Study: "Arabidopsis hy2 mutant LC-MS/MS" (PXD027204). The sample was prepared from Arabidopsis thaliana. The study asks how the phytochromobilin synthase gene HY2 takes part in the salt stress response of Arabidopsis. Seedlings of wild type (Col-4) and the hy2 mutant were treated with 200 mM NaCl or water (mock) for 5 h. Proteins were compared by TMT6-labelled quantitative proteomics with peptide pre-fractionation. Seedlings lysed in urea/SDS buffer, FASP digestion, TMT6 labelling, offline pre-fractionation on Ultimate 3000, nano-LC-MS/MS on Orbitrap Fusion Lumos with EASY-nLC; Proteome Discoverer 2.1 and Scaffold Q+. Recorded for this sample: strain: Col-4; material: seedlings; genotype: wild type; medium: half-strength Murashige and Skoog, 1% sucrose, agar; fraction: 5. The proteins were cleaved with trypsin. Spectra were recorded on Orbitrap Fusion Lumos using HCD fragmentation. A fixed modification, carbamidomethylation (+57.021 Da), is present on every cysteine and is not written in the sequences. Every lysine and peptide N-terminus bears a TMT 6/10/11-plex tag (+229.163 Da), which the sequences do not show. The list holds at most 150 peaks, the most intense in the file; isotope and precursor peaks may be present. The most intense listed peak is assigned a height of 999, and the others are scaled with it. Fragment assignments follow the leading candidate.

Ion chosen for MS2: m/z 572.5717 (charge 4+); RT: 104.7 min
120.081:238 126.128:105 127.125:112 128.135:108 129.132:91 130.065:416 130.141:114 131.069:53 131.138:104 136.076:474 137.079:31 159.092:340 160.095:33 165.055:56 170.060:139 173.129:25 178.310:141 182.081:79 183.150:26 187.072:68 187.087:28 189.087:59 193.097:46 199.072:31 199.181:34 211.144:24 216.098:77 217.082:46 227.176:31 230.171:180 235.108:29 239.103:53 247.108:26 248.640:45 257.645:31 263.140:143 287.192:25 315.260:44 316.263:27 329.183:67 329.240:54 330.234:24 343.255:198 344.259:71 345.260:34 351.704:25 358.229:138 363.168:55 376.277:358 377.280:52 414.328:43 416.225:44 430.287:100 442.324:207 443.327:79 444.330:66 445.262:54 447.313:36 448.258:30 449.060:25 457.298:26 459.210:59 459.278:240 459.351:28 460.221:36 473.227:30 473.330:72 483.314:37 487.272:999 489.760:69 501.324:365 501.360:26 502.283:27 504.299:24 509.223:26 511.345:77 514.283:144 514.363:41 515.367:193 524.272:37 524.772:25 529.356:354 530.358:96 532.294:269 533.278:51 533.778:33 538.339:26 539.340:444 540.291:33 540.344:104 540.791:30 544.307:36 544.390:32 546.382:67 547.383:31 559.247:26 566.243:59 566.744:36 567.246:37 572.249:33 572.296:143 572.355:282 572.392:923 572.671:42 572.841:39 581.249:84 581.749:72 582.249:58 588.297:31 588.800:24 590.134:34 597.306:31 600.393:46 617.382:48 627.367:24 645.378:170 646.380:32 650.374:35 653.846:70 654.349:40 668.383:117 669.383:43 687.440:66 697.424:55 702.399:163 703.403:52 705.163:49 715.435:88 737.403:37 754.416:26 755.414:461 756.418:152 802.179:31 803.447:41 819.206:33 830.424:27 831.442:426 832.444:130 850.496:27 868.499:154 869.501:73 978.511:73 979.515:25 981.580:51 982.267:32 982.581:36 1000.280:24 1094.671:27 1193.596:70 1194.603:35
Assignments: imm(F) 120.08, tag reporter 126.13, tag reporter 127.13, tag reporter 128.14, tag reporter 129.13, tag reporter 130.14, tag reporter 131.14, imm(Y) 136.08, imm(Y) isotope 137.08, tag ion 230.17, internal-SQL 329.18, a1 330.23, b1 358.23, internal-FSQ 363.17, y1 376.28, y1 isotope 377.28, b2 445.26, a3 504.30, b3-H2O 514.28, b3 532.29, y2 539.34, y2 isotope 540.34, a4 617.38, b4-H2O 627.37, b4 645.38, b4 isotope 646.38, y3-H2O 650.37, y3 668.38, y3 isotope 669.38, b5 702.40, b5 isotope 703.40, y4-H2O 737.40, y4 755.41, y4 isotope 756.42, a6 803.45, b6 831.44, b6 isotope 832.44, y5-H2O 850.50, y5 868.50, y5 isotope 869.50, b7 978.51, b7 isotope 979.52, y6 981.58, y6 isotope 982.58, y7 1094.67, b9 1193.60, b9 isotope 1194.60
Peptide: QSSLGEFSQLLISEYK (confidence 99%)
PTMs: only the fixed ones; Formula: C98[13C]8H169N21[15N]2O32; Precursor mass error: +2.8 ppm; Intensity explained: 39%; Cleavages seen: 14 of 15; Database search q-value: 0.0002; Species: Arabidopsis thaliana